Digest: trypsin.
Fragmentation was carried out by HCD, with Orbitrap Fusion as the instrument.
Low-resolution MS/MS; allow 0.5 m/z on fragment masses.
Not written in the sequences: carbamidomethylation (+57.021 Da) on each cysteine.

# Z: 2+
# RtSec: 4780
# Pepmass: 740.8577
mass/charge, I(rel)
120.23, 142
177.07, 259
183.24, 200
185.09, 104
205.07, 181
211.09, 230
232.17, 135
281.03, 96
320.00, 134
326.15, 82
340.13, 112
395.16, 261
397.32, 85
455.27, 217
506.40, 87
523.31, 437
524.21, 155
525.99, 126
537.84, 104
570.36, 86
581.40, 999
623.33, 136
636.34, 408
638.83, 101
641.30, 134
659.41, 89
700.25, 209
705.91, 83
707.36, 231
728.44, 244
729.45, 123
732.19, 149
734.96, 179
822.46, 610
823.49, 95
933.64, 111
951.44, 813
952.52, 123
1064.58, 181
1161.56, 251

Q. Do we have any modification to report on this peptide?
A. Nope.

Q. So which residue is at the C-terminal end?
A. Arginine [R].

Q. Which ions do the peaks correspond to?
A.
232.17  y2 +GR
395.16  y3 +Y
523.31  y4 +Q
636.34  y5 +I
707.36  y6 +A
822.46  y7 +D
951.44  y8 +E
1064.58  y9 +L
1161.56  y10 +P
581.40  y10^2
638.83  y11^2 +D
205.07  b2 +GF
320.00  b3 +D
659.41  b6 +PLE
641.30  b6-H2O
177.07  a2
524.21  y4+i
823.49  y7+i
952.52  y8+i

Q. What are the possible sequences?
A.
* GFDPLEDAIQYGR (confident, 99%)

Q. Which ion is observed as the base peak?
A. m/z 581.40 represents y10^2, namely the last 10 residues (PLEDAIQYGR), charge 2+.

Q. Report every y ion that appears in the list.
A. y2, y3, y4, y5, y6, y7, y8, y9, y10 and y11.

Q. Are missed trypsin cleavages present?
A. No missed cleavages.